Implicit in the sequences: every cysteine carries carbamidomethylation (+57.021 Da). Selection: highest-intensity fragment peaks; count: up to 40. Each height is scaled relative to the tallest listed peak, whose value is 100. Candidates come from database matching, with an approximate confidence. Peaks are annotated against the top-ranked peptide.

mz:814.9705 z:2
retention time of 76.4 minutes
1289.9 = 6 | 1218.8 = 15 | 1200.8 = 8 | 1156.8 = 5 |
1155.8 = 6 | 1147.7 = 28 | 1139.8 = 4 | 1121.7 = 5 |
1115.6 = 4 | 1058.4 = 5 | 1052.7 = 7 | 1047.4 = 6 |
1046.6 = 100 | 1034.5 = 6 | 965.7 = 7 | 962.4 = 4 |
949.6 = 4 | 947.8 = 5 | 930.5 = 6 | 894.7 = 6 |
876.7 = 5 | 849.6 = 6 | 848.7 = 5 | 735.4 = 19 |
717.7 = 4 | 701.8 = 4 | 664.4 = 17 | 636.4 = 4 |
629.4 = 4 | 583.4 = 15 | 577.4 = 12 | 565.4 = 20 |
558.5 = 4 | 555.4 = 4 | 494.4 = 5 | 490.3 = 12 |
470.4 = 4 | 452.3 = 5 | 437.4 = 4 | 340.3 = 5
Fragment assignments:
y4 490.3
y5 +S 577.4
y6 +S 664.4
y7 +A 735.4
y9 +TL 949.6
y10 +P 1046.6
y11 +T 1147.7
b3 +LLL 340.3
b6 +AAT 583.4
b9 +PTL 894.7
b10 +A 965.7
b11 +S 1052.7
b12 +S 1139.8
y12-18 1200.8
b6-18 565.4
b9-18 876.7
b12-18 1121.7
a6 555.4
y12 or b13-18 1218.8
Proposed sequence: LLLAATPTLASSPAFR (near certain)
Mods: none | Molecular formula: C75H125N19O21 | Calculated mass: 1627.9297 Da | Precursor error: -2.0 ppm | Explained intensity: 74% | Cleavages seen: 8 of 15 | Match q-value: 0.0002 | Protein match: N-acetyl-alpha-glucosaminidase (NAGLU, A0AC11CHM5) | Location: 542-557 | Taxon: Ovis aries | Neutral mass: 1627.926 Da | Order taken from the database: T8-L9, P13-R16

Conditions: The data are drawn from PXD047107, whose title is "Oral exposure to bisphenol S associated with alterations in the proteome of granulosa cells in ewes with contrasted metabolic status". In terms of species, the sample is from Ovis aries. Sample details: strain: Ile-de-France; material: granulosa cells from preovulatory follicles; fraction: gel band 1. Peptides were produced with trypsin as the protease. The mass spectrometer was LTQ Orbitrap Velos. Fragments were measured at unit resolution, so match them within 0.5 m/z.